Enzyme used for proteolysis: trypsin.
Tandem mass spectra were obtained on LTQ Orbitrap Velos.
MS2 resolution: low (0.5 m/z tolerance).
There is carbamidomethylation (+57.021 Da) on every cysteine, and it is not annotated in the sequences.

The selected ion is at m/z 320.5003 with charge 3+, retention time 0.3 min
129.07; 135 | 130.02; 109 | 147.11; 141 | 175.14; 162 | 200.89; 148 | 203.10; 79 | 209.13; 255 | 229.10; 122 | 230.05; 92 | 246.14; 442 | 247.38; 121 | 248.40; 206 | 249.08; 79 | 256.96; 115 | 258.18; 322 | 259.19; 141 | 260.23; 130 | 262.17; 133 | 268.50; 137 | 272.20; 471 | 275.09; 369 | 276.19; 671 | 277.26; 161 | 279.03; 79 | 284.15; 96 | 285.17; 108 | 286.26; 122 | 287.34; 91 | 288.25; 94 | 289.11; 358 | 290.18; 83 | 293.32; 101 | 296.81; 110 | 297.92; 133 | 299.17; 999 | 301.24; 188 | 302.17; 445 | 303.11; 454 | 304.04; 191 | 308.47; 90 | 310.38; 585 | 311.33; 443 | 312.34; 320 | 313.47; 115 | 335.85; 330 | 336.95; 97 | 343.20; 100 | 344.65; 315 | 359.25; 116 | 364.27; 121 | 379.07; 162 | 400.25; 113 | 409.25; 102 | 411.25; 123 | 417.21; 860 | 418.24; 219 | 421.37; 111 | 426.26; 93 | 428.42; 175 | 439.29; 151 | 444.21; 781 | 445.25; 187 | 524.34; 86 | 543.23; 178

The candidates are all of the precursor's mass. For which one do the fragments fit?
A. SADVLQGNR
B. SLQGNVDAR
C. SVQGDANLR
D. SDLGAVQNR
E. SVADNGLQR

D fits best.

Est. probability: 95%
Identified fragments:
y1	175.14
y2	289.11
y3	417.21
b2	203.10
b5	444.21
b6	543.23
b6++	272.20
y3 isotope	418.24
b5 isotope	445.25